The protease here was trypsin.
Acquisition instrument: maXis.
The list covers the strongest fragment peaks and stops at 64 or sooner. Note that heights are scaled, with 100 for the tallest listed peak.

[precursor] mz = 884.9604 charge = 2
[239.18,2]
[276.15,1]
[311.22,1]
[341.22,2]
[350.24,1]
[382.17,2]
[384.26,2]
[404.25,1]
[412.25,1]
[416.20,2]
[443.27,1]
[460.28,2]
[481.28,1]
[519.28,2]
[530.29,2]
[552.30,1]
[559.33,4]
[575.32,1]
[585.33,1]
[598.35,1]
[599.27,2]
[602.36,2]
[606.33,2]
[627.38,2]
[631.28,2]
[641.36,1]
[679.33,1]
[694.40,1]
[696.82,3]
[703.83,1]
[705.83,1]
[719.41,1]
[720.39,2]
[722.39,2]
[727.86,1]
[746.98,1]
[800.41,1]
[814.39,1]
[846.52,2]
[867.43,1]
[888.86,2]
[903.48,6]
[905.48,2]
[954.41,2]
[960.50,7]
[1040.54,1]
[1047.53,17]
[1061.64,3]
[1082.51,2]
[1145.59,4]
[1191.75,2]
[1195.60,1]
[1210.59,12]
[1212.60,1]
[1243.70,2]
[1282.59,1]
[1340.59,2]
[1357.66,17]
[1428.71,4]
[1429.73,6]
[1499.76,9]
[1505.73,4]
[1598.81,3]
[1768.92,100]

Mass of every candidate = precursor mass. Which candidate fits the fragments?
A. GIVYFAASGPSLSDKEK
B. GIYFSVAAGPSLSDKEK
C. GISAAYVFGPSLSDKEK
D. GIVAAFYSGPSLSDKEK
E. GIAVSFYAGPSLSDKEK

D, i.e. GIVAAFYSGPSLSDKEK.

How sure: 99%
Interpreted peaks: {"276.15": "y2", "404.25": "y3", "519.28": "y4", "903.48": "y8", "960.50": "y9", "1047.53": "y10", "1210.59": "y11", "1357.66": "y12", "679.33": "y12++", "1428.71": "y13", "1499.76": "y14", "1598.81": "y15", "341.22": "b4", "412.25": "b5", "559.33": "b6", "722.39": "b7", "1145.59": "b12-H2O", "384.26": "a5", "1768.92": "precursor", "382.17": "AFY internal"}